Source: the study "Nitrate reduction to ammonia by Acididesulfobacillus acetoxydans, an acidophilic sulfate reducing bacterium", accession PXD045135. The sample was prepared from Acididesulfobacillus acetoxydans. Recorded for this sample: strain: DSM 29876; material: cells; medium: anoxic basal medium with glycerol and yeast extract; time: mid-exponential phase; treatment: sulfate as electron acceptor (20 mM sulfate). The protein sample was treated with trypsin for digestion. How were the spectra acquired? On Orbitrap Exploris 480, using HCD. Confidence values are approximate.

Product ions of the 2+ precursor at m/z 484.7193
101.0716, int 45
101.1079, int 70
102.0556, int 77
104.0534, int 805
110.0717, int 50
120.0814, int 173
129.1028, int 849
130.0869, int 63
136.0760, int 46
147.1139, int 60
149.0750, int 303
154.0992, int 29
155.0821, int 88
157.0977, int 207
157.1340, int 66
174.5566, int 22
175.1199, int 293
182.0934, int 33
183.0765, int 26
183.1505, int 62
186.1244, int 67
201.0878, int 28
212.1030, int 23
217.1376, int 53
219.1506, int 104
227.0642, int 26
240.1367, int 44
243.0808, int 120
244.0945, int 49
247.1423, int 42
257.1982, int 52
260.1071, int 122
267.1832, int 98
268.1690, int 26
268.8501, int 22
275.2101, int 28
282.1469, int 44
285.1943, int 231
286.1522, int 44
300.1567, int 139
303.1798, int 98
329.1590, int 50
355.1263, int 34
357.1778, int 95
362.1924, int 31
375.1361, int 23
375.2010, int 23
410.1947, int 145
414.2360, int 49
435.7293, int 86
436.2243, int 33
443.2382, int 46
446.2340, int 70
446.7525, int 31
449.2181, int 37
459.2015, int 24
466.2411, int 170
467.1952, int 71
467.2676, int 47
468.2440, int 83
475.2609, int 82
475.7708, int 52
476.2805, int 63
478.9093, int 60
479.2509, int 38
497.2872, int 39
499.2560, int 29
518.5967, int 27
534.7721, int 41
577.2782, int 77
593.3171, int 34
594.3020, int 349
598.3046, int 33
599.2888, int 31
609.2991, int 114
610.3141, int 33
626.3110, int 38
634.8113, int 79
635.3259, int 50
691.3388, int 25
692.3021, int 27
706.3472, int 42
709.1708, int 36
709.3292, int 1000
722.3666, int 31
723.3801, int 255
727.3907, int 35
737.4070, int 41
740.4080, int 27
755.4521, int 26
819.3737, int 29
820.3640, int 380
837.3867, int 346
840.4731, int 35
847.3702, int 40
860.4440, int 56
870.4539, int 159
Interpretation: MQDQYQR
Match confidence: near certain, 99%
Monoisotopic mass: 967.4182 Da | Precursor error: +6.1 ppm | Cleavages seen: 6 of 6 | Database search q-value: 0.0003 | Protein: GTP 3',8-cyclase (moaA, A0A8S0X4F2) | Species: Acididesulfobacillus acetoxydans | Measured neutral mass: 967.424 Da
Peak annotations: 709.33: y5 | 104.05: imm. M | 820.36: y6-NH3 | 594.30: y4 | 837.39: y6 | 175.12: y1 | 466.24: y3 | 410.19: y6-H2O²⁺ | 260.11: b2 | 243.08: b2-NH3 | 303.18: y2 | 577.28: y4-NH3 | 244.09: int QD | 136.08: imm. Y | 101.07: imm. Q | 286.15: y2-NH3 | 449.22: y3-NH3 | 819.37: y6-H2O | 692.30: y5-NH3 | 375.14: b3